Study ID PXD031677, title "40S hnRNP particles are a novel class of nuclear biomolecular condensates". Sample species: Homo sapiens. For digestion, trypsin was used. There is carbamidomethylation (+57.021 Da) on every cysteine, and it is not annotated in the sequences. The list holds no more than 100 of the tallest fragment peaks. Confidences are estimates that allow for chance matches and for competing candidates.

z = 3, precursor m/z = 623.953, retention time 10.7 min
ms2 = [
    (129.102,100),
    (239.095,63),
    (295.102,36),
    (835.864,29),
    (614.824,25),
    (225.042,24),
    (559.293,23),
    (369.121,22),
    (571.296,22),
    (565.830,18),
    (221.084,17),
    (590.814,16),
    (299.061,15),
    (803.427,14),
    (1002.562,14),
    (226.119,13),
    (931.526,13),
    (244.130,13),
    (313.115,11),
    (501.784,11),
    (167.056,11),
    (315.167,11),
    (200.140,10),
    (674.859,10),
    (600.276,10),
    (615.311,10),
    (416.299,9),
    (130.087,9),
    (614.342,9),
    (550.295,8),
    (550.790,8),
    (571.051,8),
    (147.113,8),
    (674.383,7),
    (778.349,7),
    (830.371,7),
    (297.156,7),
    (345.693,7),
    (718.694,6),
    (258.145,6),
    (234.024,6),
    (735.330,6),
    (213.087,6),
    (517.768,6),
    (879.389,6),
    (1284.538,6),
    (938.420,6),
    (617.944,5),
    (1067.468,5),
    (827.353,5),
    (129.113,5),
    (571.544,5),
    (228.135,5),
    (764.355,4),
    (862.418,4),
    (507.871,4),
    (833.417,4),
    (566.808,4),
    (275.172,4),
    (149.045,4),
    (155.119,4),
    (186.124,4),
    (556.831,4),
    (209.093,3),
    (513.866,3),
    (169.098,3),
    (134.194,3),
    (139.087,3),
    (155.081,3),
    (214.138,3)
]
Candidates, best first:
1. AKDSGKSEESSHYSTEK, 90%
Monoisotopic mass: 1868.8388 Da | Share of listed intensity explained: 27% | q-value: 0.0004 | Source protein: Double-stranded RNA-specific adenosine deaminase (ADAR, P55265) | Position in protein: 575-591 | Organism: Homo sapiens | Precursor neutral mass: 1868.837 Da | Stretches of unproven order: S4-E8, H12-E16
Interpreted peaks: 129.102 (y1-H2O) | 835.864 (y15++) | 315.167 (b3) | 200.140 (b2) | 600.276 (y16+++) | 130.087 (y1-NH3) | 147.113 (y1) | 778.349 (y14++) | 297.156 (b3-H2O) | 258.145 (y2-H2O) | 938.420 (y8) | 1067.468 (y9) | 827.353 (y15-NH3++) | 764.355 (y6)